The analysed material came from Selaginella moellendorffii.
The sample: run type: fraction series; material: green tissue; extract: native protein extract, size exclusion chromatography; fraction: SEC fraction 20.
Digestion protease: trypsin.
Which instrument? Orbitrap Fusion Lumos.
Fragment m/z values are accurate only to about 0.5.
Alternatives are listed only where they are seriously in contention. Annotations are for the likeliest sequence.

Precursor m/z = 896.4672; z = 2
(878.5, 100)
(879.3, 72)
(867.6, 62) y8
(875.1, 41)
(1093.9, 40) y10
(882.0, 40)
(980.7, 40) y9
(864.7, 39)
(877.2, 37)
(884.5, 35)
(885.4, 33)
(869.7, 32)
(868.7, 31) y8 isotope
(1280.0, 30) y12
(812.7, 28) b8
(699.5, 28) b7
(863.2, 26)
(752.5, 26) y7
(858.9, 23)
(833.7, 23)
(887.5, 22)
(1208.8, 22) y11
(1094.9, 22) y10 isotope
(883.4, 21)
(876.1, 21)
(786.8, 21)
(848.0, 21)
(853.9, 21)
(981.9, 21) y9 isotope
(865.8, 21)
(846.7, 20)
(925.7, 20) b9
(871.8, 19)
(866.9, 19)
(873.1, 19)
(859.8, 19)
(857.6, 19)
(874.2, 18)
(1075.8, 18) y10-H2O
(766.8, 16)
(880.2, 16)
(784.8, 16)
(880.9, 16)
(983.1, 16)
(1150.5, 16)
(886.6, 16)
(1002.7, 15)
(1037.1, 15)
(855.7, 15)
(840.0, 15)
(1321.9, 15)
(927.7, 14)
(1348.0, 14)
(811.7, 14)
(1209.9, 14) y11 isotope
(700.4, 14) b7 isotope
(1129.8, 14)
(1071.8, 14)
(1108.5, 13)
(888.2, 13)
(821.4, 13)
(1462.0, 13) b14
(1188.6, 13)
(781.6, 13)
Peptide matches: {"AAQEIADIIN(+0.98)GHINPSK": "80%"}
Precursor neutral mass: 1790.920 Da